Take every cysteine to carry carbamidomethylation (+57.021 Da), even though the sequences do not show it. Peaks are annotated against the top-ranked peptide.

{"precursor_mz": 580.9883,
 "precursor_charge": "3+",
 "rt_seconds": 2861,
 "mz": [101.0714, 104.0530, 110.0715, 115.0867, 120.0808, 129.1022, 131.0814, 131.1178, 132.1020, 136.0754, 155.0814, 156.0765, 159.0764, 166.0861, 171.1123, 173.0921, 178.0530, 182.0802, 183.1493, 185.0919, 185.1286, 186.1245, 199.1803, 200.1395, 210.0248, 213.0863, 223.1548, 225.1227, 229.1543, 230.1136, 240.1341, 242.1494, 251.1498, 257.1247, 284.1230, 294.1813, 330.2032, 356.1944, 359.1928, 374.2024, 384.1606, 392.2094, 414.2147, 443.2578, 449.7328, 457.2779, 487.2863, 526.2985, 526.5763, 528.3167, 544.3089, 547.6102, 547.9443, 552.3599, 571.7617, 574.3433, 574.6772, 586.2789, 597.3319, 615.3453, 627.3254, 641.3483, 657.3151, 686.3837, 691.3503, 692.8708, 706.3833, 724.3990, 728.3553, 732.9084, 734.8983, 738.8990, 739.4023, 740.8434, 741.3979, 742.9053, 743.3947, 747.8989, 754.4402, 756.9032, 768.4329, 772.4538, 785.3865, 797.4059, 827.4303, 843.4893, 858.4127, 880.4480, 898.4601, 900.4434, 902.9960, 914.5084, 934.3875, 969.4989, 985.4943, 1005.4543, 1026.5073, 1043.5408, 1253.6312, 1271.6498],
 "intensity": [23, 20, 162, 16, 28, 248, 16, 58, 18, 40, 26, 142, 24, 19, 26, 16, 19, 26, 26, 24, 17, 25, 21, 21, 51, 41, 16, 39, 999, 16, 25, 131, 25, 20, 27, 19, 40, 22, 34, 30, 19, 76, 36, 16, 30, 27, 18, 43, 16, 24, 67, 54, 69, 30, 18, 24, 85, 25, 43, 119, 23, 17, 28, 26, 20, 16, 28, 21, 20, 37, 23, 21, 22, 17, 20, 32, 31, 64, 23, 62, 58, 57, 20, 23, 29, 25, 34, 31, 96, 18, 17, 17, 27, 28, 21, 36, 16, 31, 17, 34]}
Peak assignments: 101.07 -> immonium Q; 131.08 -> int(SA-CO); 132.10 -> y1; 159.08 -> int(SA); 171.11 -> int(GL); 185.09 -> int(SP); 186.12 -> int(GK); 213.09 -> int(PD); 225.12 -> b2-NH3; 229.15 -> y2; 242.15 -> b2; 284.12 -> int(PDA); 330.20 -> y3; 359.19 -> int(SGLT); 374.20 -> int(KSAS); 414.21 -> b8²⁺; 449.73 -> b9²⁺; 457.28 -> b4; 528.32 -> b5; 597.33 -> b6-H2O; 615.35 -> b6; 706.38 -> b15²⁺; 741.40 -> y16-H2O²⁺; 747.90 -> b16-H2O²⁺; 754.44 -> y8-H2O; 756.90 -> b16²⁺; 772.45 -> y8; 827.43 -> b8; 843.49 -> y9; 880.45 -> b9-H2O; 898.46 -> b9; 969.50 -> b10; 1026.51 -> b11
Sequence: LQKSASPDAAGKSGLTPL (very strong, 99%)
PTMs: none; Formula: C75H129N21O26; Monoisotopic mass: 1739.9418 Da; Error: +0.8 ppm; Explained intensity: 49%; Bonds covered: 11 of 17; Source protein: Ankyrin-3 (ANK3, Q12955); Protein's organism: Homo sapiens; Observed mass: 1739.943 Da; Order taken from the database: L1-Q2, K3-S4, P7-D8, K12-L15

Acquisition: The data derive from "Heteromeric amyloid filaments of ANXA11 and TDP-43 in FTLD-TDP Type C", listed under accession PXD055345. Sampled organism(s): Homo sapiens. Proteins were cut into peptides with chymotrypsin. MS2 spectra: HCD, acquired on Q Exactive Plus.